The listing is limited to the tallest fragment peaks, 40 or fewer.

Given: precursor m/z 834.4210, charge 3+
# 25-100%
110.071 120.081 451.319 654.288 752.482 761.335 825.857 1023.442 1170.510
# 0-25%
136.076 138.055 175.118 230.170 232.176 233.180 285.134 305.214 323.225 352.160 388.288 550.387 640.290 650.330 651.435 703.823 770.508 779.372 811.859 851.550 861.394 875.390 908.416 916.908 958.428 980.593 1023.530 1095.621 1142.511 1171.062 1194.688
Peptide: [TMTpro]-DTEEEDFHVDQ[Deamidated]VTTVK[TMTpro]
Conf.: secure, 99%
Modified residues: a TMTpro tag on the N-terminus, deamidation on Q11 and a TMTpro tag on K16 | Molecular formula: C96[13C]14H171N21[15N]4O40 | Monoisotopic mass: 2500.2466 Da | Mass error: -2.2 ppm | Protein match: Alpha-1-antitrypsin (SERPINA1, P01009) | Residues: 226-241 | Organism: Homo sapiens | Neutral mass: 2500.241 Da | Stretches of unproven order: D1-E3
Fragment ions:
imm H 110.071
imm F 120.081
int. FH 285.134
intact tag 305.214
int. HVD 352.160
y1 451.319
y2 550.387
b3 650.330
y3 651.435
b8(2+) 654.288
b9(2+) 703.823
y4 752.482
b10(2+) 761.335
b4 779.372
b11(2+) 825.857
y5 851.550
b12(2+) 875.390
b5 908.416
b13-H2O(2+) 916.908
y6 980.593
b6 1023.442
y7 1095.621
a7 1142.511
b7 1170.510
y8 1194.688

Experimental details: The sample was sourced from Homo sapiens. The enzyme used for digestion was trypsin. How were the spectra acquired? On Orbitrap Exploris 480, using HCD.